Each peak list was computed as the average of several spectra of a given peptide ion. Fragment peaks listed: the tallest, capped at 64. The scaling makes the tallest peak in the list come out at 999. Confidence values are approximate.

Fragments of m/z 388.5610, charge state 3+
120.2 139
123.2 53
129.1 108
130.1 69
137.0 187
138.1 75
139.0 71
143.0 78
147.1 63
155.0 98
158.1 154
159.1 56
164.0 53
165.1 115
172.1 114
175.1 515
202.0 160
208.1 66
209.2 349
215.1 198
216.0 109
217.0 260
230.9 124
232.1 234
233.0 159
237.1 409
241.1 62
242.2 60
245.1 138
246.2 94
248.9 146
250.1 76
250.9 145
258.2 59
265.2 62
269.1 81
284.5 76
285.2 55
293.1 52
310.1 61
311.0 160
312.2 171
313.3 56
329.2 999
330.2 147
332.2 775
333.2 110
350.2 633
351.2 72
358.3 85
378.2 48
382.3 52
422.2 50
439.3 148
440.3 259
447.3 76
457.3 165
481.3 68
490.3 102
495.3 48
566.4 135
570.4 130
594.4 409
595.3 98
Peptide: HVLPFLQPGR
Conf.: near certain, 99%
Molecular formula: C55H86N16O12
Calculated mass: 1162.6611 Da
Intensity explained: 58%
Order not fixed by the main ion series: H1-V2
Fragment ions: y3 at 329.2, b3-H2O at 332.2, b3 at 350.2, y1 at 175.1, b2 at 237.1, b5 at 594.4, a2 at 209.2, y4-NH3 at 440.3, y2 at 232.1, y2-NH3 at 215.1, y4 at 457.3, y1-NH3 at 158.1, y4-H2O at 439.3, Imm-F at 120.2, y5 at 570.4, y3++ at 165.1, b5 isotope at 595.3, b4 at 447.3, b3 isotope at 351.2, b9++ at 495.3

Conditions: Species: Zea mays. Fragmented by HCD. Fragment masses are of low resolution, good to about 0.5 m/z.